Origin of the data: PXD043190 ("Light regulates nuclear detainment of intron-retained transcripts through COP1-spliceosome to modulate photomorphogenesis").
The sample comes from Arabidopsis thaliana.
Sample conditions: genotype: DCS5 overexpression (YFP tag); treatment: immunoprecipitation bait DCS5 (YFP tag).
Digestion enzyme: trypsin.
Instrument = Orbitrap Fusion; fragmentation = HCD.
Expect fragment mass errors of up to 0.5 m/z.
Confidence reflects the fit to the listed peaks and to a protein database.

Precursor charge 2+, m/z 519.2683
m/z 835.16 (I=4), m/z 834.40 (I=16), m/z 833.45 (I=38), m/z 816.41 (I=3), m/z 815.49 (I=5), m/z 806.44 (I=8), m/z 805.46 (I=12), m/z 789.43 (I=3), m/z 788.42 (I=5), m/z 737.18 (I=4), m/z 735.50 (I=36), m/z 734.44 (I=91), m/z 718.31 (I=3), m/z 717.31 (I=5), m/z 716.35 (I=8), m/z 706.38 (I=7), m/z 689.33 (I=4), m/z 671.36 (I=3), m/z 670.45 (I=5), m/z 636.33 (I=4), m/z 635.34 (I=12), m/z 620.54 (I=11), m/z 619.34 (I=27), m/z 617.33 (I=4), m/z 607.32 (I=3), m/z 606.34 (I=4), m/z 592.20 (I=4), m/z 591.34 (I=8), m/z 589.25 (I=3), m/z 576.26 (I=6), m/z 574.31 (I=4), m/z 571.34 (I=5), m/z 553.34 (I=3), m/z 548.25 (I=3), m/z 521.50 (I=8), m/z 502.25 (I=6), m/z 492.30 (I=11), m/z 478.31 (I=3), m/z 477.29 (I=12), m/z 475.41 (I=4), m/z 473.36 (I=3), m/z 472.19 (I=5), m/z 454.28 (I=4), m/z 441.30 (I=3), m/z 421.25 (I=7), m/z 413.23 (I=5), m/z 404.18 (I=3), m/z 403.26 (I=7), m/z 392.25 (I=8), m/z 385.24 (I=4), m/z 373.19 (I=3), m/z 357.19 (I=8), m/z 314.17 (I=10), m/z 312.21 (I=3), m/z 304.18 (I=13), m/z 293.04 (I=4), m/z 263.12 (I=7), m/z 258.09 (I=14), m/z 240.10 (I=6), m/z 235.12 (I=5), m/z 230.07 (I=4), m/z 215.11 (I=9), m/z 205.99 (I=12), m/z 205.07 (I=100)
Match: KEYVVDVW
Estimated confidence: 98%
Modifications: none
Error: -0.9 ppm
Matched intensity: 65%
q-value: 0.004
Taxon: Arabidopsis thaliana
Measured neutral mass: 1036.522 Da
Cleavage: one end was not made by the enzyme
Order not fixed by the main ion series: K1-E2
Annotated peaks:
- 205.07: y1
- 304.18: y2
- 617.33: y5
- 258.09: b2
- 421.25: b3
- 619.34: b5
- 734.44: b6
- 833.45: b7
- 240.10: b2-H2O
- 403.26: b3-H2O
- 502.25: b4-H2O
- 716.35: b6-H2O
- 815.49: b7-H2O
- 230.07: a2
- 492.30: a4
- 591.34: a5
- 706.38: a6
- 805.46: a7
- 735.50: b6 iso1
- 834.40: b7 iso1